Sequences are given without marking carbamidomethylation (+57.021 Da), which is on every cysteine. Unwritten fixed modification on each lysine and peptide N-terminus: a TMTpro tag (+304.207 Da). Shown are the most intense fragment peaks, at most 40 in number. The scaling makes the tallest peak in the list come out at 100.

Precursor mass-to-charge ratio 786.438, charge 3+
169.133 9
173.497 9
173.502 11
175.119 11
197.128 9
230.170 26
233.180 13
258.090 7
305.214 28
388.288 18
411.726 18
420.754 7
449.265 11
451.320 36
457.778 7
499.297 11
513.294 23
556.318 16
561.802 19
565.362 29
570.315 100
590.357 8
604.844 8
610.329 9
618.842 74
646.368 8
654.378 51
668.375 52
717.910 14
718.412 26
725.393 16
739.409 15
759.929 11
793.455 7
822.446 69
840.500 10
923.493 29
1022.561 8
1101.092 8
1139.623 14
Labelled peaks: [(451.32, "y1 +K"), (565.36, "y2 +N"), (725.39, "y3 +C"), (822.45, "y4 +P"), (411.73, "y4++"), (923.49, "y5 +T"), (1022.56, "y6 +V"), (590.36, "b2 +RE"), (840.50, "b4 +LH"), (420.75, "b4++"), (449.27, "b5++ +G"), (513.29, "b6++ +Q"), (1139.62, "b7 +N"), (570.32, "b7++"), (618.84, "b8++ +P"), (668.38, "b9++ +V"), (717.91, "b10++ +V"), (561.80, "b7-NH3++"), (610.33, "b8-NH3++"), (169.13, "internal PV-CO"), (197.13, "internal PV"), (258.09, "internal PC"), (305.21, "intact tag")]
Sequence: RELHGQNPVVTPCNK (prob. 99%)
PTMs: only the fixed ones
Calculated mass: 2356.2931 Da
Backbone bonds with an ion: 12 of 14
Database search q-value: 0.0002
Source protein: Cleavage and polyadenylation specificity factor subunit 6 (Cpsf6, A6IGS9)
Species: Rattus norvegicus

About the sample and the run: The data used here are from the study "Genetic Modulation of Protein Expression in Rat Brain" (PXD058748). Organism(s): Rattus norvegicus. The sample: material: whole brain. Digest: trypsin. Instrument: Orbitrap Fusion; fragmentation: HCD.